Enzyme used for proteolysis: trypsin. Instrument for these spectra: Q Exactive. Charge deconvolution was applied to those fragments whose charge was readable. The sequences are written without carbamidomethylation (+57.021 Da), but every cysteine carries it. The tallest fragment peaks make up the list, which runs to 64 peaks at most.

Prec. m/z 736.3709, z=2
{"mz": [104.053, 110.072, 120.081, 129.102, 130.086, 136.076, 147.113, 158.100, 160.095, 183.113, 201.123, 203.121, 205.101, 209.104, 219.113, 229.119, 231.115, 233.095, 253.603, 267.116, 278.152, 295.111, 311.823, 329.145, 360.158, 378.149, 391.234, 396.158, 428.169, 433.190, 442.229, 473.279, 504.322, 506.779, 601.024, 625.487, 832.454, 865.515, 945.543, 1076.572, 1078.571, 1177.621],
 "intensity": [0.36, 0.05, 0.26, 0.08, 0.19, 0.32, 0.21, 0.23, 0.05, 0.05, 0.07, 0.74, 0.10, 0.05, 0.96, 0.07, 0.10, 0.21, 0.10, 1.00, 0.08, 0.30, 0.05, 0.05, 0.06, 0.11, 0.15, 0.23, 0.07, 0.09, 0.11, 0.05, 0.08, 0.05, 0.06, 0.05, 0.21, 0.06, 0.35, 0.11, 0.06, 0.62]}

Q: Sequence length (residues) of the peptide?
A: It contains 12 residues.

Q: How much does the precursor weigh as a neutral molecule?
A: Multiplying (m/z − 1.00728) by 2 gives a neutral mass of 1470.727 Da.

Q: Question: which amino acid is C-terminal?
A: Lysine, written K.

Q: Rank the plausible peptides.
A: YMTMLNDVLLMK [almost certain, 99%]

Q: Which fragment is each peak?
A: 147.113 [y1], 278.152 [y2], 391.234 [y3], 504.322 [y4], 832.454 [y7], 945.543 [y8], 473.279 [y8^2], 1076.572 [y9], 1177.621 [y10], 295.111 [b2], 396.158 [b3], 129.102 [y1-H2O], 130.086 [y1-NH3], 378.149 [b3-H2O], 267.116 [a2], 205.101 [int MT-CO], 233.095 [int MT], 329.145 [int NDV], 442.229 [int LNDV], 104.053 [immonium M], 136.076 [immonium Y]